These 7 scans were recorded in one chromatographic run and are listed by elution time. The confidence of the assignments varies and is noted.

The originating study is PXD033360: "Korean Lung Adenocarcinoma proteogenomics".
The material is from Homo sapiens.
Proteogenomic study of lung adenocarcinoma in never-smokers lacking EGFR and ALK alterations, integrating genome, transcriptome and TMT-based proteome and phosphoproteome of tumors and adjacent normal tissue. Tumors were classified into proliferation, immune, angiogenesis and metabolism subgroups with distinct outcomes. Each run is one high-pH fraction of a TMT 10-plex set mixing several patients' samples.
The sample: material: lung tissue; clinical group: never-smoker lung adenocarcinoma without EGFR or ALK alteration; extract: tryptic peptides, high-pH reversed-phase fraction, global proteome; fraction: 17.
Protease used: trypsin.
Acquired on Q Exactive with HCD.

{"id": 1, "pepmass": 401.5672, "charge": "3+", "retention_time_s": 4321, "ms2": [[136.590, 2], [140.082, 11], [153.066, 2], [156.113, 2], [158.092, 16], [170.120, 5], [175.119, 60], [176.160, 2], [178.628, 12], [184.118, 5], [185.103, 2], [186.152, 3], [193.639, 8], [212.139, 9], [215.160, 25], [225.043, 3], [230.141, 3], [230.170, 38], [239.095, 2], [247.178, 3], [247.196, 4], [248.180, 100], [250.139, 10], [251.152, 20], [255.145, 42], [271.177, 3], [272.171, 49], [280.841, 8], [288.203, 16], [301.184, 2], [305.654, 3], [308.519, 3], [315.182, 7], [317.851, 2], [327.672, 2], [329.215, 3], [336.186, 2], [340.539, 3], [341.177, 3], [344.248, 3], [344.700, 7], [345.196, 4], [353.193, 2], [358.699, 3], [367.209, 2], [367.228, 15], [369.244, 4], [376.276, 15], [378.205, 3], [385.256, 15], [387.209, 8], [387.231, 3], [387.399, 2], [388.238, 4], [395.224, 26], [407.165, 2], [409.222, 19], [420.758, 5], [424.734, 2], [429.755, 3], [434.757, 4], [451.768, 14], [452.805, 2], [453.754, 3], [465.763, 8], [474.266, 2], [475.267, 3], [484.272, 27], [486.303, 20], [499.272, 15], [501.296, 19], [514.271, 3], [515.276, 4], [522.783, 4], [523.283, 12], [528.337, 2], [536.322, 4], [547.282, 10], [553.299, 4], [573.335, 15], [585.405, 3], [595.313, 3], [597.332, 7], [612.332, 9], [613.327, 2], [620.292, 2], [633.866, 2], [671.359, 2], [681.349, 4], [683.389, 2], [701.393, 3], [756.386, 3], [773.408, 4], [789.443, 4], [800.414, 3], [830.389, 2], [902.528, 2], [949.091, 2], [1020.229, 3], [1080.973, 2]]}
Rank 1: [TMT6plex]-RDQSTIPR isolated at M+1 [almost certain, 99%]
Matched intensity: 43%
Protein match: Serine/threonine-protein kinase SMG1 (SMG1, Q96Q15)
Species: Homo sapiens
Order not shown by the fragments: none
Fragment assignments: 136.590 = y2²⁺, 158.092 = y1-NH3, 175.119 = y1, 193.639 = b1²⁺, 230.170 = cleaved tag, 251.152 = b2²⁺, 255.145 = y2-NH3, 272.171 = y2, 315.182 = b3²⁺, 358.699 = b4²⁺, 385.256 = y3, 409.222 = b5²⁺, 465.763 = b6²⁺, 484.272 = b2-NH3, 486.303 = y4, 501.296 = b2, 573.335 = y5, 612.332 = b3-NH3, 683.389 = y6-H2O, 701.393 = y6, 800.414 = b5-NH3

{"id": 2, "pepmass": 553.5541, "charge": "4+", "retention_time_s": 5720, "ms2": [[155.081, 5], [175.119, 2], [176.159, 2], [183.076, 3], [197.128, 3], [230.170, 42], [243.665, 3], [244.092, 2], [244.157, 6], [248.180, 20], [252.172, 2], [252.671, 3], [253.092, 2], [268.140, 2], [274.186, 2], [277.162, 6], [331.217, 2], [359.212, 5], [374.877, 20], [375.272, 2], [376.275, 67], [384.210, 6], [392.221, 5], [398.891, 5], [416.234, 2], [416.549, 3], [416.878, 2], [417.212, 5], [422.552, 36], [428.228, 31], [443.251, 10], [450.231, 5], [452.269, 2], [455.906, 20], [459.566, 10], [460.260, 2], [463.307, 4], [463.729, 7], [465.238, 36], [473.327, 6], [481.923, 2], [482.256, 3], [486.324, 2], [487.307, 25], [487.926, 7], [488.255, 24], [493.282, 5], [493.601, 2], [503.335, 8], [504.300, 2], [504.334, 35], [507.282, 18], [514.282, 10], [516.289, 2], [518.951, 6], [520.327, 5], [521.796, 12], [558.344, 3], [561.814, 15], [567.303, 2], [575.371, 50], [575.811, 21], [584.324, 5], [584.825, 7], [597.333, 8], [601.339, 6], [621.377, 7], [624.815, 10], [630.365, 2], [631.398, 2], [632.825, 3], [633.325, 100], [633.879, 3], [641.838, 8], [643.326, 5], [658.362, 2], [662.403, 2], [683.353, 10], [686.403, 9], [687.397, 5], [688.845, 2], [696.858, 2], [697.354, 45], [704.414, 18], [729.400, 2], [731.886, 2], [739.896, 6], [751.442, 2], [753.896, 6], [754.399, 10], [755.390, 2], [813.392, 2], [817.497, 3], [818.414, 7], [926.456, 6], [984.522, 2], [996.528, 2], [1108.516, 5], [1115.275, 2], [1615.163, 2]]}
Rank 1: [TMT6plex]-EELQRQHDQLEAQK[TMT6plex] isolated at M+1 [almost certain, 99%]
Matched intensity: 63%
Protein match: Nucleobindin-2 (NUCB2, P80303)
Species: Homo sapiens
Order not shown by the fragments: none
Fragment assignments: 230.170 = cleaved tag, 244.092 = int(DQ), 244.157 = y2-NH3²⁺, 252.671 = y2²⁺, 253.092 = int(HD), 331.217 = a1, 359.212 = b1, 376.275 = y1, 384.210 = b7³⁺, 422.552 = b8³⁺, 443.251 = b5²⁺, 460.260 = a2, 465.238 = b9³⁺, 486.324 = y2-H2O, 487.307 = y2-NH3, 488.255 = b2, 504.334 = y2, 507.282 = b6²⁺, 558.344 = y3-NH3, 567.303 = b7-NH3²⁺, 575.371 = y3, 575.811 = b7²⁺, 601.339 = b3, 624.815 = b8-NH3²⁺, 633.325 = b8²⁺, 686.403 = y4-H2O, 688.845 = b9-NH3²⁺, 697.354 = b9²⁺, 704.414 = y4, 729.400 = b4, 753.896 = b10²⁺, 754.399 = b10²⁺ isotope, 817.497 = y5, 818.414 = b11²⁺, 996.528 = b6-NH3

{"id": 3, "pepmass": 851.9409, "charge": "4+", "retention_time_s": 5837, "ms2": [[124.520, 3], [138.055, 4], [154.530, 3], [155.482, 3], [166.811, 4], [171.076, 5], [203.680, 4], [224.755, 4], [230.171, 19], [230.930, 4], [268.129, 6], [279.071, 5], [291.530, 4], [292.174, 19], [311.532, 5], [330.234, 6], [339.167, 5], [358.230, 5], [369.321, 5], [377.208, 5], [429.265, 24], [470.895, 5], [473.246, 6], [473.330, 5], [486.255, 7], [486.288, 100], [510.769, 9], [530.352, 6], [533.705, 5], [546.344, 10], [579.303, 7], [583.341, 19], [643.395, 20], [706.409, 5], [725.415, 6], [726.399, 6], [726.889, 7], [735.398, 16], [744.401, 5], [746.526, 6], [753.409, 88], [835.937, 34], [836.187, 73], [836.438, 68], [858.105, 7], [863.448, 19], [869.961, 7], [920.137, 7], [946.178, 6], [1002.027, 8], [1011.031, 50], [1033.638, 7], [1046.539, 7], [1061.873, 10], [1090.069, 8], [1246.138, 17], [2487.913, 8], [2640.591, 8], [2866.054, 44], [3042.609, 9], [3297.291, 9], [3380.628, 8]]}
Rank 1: [TMT6plex]-GAAGPP[Oxidation]GPP[Oxidation]GAAGTP[Oxidation]GLQGM[Oxidation]P[Oxidation]GERGGLGSP[Oxidation]GPK[TMT6plex] [less likely, 35%]
Fragment assignments: 230.171 = cleaved tag, 268.129 = int(GPP[Oxidation]), 330.234 = a2, 339.167 = int(AGPP[Oxidation]), 358.230 = b2, 429.265 = b3, 473.330 = y2, 486.288 = b4, 530.352 = y3, 583.341 = b5, 643.395 = y4, 725.415 = a7, 726.399 = y13-H2O²⁺, 726.889 = y13-NH3²⁺, 735.398 = y13²⁺, 753.409 = b7, 835.937 = precursor-CH4SO⁴⁺, 836.187 = precursor-CH4SO⁴⁺ isotope, 836.438 = precursor-CH4SO⁴⁺ 2nd isotope

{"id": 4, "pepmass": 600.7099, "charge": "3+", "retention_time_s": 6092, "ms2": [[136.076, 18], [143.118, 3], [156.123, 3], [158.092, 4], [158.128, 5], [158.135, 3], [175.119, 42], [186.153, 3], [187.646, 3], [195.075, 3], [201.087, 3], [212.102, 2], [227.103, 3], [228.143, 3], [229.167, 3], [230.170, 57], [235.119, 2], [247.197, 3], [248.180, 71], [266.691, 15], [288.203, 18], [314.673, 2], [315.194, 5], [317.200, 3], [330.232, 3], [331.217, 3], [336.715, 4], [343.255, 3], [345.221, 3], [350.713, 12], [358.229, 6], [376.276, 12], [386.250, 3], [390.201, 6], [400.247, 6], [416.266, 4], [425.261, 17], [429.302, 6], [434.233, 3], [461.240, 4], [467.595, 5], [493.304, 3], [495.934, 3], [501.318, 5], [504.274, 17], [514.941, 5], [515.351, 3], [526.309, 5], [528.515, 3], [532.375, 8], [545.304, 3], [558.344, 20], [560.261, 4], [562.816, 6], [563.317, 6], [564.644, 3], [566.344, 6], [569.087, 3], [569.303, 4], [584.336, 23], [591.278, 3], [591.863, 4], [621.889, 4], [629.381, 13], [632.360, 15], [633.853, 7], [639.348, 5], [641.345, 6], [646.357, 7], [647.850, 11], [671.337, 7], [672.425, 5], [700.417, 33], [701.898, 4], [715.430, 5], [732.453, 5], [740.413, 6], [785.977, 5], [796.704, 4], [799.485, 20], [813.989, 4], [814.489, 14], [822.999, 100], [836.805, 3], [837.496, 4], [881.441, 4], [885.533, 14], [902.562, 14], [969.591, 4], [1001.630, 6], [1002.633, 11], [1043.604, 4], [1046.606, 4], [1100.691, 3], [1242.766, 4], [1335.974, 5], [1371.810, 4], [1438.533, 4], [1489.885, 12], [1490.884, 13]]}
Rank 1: [TMT6plex]-KAEAAVVAVAEK[TMT6plex]R [about even, 50%]; alternatively K[TMT6plex]AEAAVVAVAEK[TMT6plex]R [about even, 45%]
Protein match: Selenoprotein H (SELENOH, Q8IZQ5)
Species: Homo sapiens
Fragment assignments (first sequence): 158.092 = y1-NH3, 175.119 = y1, 230.170 = cleaved tag, 266.691 = y2²⁺, 315.194 = b4²⁺, 350.713 = b5²⁺, 400.247 = b6²⁺, 416.266 = y5²⁺, 429.302 = b2, 501.318 = y7²⁺, 515.351 = y2-NH3, 532.375 = y2, 558.344 = b3, 621.889 = y10²⁺, 629.381 = b4, 672.425 = a5, 700.417 = b5, 715.430 = y4-NH3, 732.453 = y4, 799.485 = b6, 814.489 = y5-NH3, 885.533 = y6-NH3, 902.562 = y6, 969.591 = b8, 1001.630 = y7, 1100.691 = y8, 1242.766 = y10, 1371.810 = y11

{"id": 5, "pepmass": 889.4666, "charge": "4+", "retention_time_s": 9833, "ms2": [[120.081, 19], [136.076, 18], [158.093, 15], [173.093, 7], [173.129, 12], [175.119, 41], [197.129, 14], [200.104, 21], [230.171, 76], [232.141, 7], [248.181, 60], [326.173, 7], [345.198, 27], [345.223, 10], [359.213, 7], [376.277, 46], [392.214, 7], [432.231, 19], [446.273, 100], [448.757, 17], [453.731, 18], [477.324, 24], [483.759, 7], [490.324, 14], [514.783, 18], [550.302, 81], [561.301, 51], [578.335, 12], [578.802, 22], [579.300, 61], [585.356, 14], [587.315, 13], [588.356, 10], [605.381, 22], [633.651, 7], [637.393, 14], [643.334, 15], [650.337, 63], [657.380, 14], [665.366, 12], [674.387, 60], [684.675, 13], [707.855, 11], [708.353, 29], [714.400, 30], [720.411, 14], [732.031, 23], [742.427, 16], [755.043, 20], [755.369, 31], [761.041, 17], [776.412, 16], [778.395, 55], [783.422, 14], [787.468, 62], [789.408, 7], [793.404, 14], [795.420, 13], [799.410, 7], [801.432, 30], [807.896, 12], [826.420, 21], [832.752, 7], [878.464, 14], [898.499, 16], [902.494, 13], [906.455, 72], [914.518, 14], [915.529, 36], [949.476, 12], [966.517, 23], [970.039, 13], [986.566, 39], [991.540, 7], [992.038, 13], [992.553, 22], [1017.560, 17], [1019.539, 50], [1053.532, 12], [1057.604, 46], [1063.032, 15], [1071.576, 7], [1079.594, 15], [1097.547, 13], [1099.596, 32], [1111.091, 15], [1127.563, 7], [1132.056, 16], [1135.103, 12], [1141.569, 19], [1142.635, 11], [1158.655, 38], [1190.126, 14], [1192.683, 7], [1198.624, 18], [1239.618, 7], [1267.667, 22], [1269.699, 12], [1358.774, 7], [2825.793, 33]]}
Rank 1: [TMT6plex]-DSFAQQLHQEAERQPGAASLTAAQLLDTLGR isolated at M+3 [almost certain, 98%]
Matched intensity: 53%
Protein match: Protein FAM83H (FAM83H, Q6ZRV2)
Species: Homo sapiens
Order not shown by the fragments: Q9-E12, R13-Q14, P15-G16
Fragment assignments: 120.081 = imm(F), 158.093 = y1-NH3, 173.093 = int(TA), 175.119 = y1, 200.104 = int(AQ), 230.171 = cleaved tag, 232.141 = y2, 345.198 = b1, 345.223 = y3, 432.231 = b2, 446.273 = y4, 561.301 = y5, 578.802 = b8²⁺, 579.300 = b3, 650.337 = b4, 674.387 = y6, 684.675 = b16³⁺, 708.353 = b17³⁺, 732.031 = b18³⁺, 761.041 = b19³⁺, 778.395 = b5, 787.468 = y7, 878.464 = a6, 898.499 = y8-NH3, 906.455 = b6, 915.529 = y8, 949.476 = b14²⁺, 970.039 = y19²⁺, 986.566 = y9, 991.540 = a7, 1019.539 = b7, 1057.604 = y10, 1097.547 = b18²⁺, 1132.056 = b19-H2O²⁺, 1158.655 = y11, 1190.126 = y23-NH3²⁺, 1198.624 = y23²⁺, 1239.618 = b21-NH3²⁺, 1358.774 = y13

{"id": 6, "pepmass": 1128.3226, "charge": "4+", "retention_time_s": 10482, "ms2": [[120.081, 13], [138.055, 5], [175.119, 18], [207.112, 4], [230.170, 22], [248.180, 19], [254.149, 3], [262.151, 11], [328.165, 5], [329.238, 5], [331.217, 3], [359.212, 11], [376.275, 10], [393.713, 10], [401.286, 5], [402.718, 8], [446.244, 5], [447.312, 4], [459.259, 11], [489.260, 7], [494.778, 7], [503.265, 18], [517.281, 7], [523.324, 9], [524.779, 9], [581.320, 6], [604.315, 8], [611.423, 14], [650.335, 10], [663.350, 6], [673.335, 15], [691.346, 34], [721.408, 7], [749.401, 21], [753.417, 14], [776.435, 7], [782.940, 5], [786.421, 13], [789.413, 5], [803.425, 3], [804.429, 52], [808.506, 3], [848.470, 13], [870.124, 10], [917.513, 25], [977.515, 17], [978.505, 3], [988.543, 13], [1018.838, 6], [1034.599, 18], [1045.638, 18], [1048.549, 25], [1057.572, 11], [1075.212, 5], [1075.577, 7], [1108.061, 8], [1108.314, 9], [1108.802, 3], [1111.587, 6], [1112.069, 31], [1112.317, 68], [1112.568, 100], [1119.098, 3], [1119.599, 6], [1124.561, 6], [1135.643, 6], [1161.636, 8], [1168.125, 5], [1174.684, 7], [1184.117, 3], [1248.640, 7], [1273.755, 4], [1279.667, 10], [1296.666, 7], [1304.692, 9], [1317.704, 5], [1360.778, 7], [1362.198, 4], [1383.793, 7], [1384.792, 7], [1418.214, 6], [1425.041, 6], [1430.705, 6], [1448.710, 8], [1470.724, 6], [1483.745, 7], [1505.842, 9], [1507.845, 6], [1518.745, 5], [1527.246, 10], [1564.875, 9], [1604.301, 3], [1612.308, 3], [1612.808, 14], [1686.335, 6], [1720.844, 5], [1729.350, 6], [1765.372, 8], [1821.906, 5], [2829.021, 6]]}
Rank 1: [TMT6plex]-ESASSILASFGLSNEDLEELSRYPDEQLTPENM[Oxidation]PLILR isolated at M+1 [more likely than not, 80%]; alternatively [TMT6plex]-ESASSILASFGLSNEDLEELSRYPDEQLTP[Oxidation]ENMPLILR isolated at M+1 [less likely, 5%]
Protein match: Zinc finger protein 638 (ZNF638, Q14966)
Species: Homo sapiens
Fragment assignments (first sequence): 120.081 = imm(F), 175.119 = y1, 230.170 = cleaved tag, 331.217 = a1, 359.212 = b1, 401.286 = y3, 446.244 = b2, 517.281 = b3, 604.315 = b4, 611.423 = y5, 663.350 = a5, 673.335 = b5-H2O, 691.346 = b5, 776.435 = a6, 786.421 = b6-H2O, 804.429 = b6, 808.506 = y7-CH4SO, 917.513 = b7, 988.543 = b8, 1034.599 = y9-CH4SO, 1057.572 = b9-H2O, 1075.577 = b9, 1112.069 = precursor-CH4SO⁴⁺, 1112.317 = precursor-CH4SO⁴⁺ isotope, 1112.568 = precursor-CH4SO⁴⁺ 2nd isotope, 1135.643 = y10-CH4SO, 1279.667 = b11, 1470.724 = b25²⁺

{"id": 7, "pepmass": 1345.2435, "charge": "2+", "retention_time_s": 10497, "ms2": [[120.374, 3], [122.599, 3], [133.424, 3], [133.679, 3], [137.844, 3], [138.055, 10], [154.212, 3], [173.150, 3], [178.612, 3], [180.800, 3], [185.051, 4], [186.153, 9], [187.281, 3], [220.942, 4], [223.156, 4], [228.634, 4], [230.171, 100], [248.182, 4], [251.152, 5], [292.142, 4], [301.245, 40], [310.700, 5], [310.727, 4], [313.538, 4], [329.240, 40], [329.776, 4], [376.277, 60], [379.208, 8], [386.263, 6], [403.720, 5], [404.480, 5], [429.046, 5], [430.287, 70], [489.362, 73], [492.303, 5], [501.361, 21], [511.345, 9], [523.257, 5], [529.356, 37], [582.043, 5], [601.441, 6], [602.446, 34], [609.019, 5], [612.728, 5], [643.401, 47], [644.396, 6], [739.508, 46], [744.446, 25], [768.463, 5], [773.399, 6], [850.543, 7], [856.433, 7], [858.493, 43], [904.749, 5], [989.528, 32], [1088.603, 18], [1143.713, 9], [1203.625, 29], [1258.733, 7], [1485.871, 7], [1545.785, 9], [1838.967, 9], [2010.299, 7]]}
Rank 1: [TMT6plex]-VTVNTNMVDLNDYLQHILK[TMT6plex] isolated at M+1 [almost certain, 99%]
Matched intensity: 81%
Protein match: Coatomer subunit beta (COPB1, P53618)
Species: Homo sapiens
Order not shown by the fragments: L10-N11, Y13-Q15
Fragment assignments: 223.156 = int(HI-CO), 230.171 = cleaved tag, 251.152 = int(HI), 301.245 = a1, 329.240 = b1, 376.277 = y1, 379.208 = int(LQH), 430.287 = b2, 489.362 = y2, 501.361 = a3, 511.345 = b3-H2O, 529.356 = b3, 602.446 = y3, 643.401 = b4, 739.508 = y4, 744.446 = b5, 850.543 = y5-NH3, 858.493 = b6, 989.528 = b7, 1088.603 = b8, 1143.713 = y7, 1203.625 = b9, 1258.733 = y8, 1485.871 = y10, 1545.785 = b12